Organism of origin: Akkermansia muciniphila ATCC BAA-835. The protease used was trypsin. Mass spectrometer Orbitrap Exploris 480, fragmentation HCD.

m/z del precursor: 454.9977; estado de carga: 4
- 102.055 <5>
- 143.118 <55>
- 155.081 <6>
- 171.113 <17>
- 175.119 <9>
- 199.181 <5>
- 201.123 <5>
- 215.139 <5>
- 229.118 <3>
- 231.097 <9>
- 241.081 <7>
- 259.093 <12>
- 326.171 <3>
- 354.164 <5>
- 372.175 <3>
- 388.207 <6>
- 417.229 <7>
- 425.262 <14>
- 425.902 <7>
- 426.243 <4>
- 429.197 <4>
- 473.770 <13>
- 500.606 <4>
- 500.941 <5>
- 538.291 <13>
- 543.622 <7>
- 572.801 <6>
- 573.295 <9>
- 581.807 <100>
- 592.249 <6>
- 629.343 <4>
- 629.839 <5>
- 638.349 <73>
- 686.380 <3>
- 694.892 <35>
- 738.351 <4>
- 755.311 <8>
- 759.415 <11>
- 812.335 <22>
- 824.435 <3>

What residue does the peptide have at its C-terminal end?
Arginine (R)

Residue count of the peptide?
Residue count: 15.

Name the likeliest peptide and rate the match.
AVEEIISELHRDHLR, probability 99%

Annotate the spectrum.
175.119 y1, 425.262 y3, 417.229 y6++, 473.770 y7++, 538.291 y8++, 581.807 y9++, 388.207 y9+++, 638.349 y10++, 425.902 y10+++, 694.892 y11++, 759.415 y12++, 171.113 b2, 429.197 b4, 572.801 y9-H2O++, 573.295 y9-NH3++, 629.343 y10-H2O++, 629.839 y10-NH3++, 686.380 y11-NH3++, 143.118 a2, 201.123 int IS, 229.118 int VE, 231.097 int EE-CO, 241.081 int EE-H2O, 259.093 int EE, 354.164 int EEI-H2O, 372.175 int EEI, 102.055 imm(E)